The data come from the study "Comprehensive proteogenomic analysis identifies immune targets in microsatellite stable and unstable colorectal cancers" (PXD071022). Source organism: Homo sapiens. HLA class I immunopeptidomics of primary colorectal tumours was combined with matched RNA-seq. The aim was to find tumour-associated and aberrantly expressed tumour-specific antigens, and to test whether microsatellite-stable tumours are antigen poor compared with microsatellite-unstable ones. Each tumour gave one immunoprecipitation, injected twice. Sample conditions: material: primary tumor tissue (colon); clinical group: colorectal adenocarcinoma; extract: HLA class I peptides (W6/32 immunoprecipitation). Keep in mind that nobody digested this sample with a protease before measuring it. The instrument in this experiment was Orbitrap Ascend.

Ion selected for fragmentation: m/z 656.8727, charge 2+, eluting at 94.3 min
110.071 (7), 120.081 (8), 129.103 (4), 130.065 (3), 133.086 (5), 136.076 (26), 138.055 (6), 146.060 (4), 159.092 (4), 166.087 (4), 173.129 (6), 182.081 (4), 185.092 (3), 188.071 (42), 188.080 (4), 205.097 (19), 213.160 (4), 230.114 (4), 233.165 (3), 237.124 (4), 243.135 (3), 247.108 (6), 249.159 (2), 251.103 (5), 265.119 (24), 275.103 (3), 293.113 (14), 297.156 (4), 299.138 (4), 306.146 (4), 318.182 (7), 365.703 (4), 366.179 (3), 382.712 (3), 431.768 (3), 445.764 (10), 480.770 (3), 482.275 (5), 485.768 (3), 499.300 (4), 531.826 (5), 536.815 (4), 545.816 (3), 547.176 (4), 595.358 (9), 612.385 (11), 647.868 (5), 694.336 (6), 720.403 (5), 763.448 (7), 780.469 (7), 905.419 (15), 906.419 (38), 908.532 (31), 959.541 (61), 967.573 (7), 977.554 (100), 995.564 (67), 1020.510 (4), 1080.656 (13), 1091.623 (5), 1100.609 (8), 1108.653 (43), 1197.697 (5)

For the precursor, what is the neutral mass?
1311.731 Da, i.e. (m/z − 1.00728) × 2.

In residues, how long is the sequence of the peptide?
Peptide length = 11 residues.

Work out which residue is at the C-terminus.
That is tryptophan (W).

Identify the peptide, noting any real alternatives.
1. QTIRLPAQSIW | 99%

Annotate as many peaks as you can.
imm W 159.09 | y1 205.10 | b2 230.11 | PAQ internal 297.16 | y2 318.18 | b8-H2O^2 445.76 | b4-NH3 482.28 | b4 499.30 | b5-NH3 595.36 | b5 612.39 | precursor-H2O^2 647.87 | b7-NH3 763.45 | b7 780.47 | b8 908.53 | a9 967.57 | b9-H2O 977.55 | b9 995.56 | a10 1080.66 | b10-NH3 1091.62 | b10 1108.65